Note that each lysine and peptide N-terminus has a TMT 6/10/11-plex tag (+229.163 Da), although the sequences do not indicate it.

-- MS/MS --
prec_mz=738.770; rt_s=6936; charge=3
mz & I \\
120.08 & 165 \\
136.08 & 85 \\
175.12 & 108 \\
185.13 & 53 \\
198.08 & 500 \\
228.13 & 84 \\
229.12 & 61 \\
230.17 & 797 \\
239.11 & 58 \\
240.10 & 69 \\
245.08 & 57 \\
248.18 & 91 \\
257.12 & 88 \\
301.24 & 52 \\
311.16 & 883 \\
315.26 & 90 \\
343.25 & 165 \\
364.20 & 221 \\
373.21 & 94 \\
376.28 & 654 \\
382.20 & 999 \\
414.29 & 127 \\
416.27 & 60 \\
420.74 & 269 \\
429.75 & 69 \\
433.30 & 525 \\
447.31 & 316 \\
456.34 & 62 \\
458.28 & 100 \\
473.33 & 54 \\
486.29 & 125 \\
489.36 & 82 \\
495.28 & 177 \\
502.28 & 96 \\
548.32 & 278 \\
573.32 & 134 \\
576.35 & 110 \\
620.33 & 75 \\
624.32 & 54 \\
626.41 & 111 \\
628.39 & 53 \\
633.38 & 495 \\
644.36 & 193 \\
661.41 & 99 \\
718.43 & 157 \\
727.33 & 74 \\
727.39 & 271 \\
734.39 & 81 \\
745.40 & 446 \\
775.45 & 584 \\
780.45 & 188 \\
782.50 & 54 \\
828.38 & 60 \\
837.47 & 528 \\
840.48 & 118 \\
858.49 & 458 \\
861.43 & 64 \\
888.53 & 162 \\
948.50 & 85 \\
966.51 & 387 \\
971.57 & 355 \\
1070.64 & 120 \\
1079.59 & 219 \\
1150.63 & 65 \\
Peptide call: NSAAATLLVQQLGGLDGK (99%)
Modified residues: only the fixed ones; Formula: C91[13C]8H170N24[15N]2O30; Calculated monoisotopic mass: 2213.2785 Da; Intensity explained: 41%; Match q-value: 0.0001; From protein: LD42916p (Dmel\CG7806, Q9VLP5); Protein positions: 1352-1369
Fragment ions:
m/z 230.17: tag ion
m/z 376.28: y1
m/z 775.45: y6
m/z 433.30: y2
m/z 858.49: b7
m/z 745.40: b6
m/z 971.57: b8
m/z 548.32: y3
m/z 727.39: b6-H2O
m/z 644.36: b5
m/z 888.53: y7
m/z 718.43: y5
m/z 573.32: b4
m/z 1070.64: b9
m/z 840.48: b7-H2O
m/z 661.41: y4
m/z 502.28: b3
m/z 228.13: internal-LGG
m/z 416.27: y2-NH3

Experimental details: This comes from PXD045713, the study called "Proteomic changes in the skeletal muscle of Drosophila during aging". The sample derives from Drosophila melanogaster. The sample: run type: fraction series; strain: w1118; material: thorax (skeletal muscle), male; mixed conditions: age 1 week and 8 weeks; fraction: 6. Cleavage enzyme: trypsin. Mass spectrometer: Orbitrap Fusion. Fragmentation method: HCD.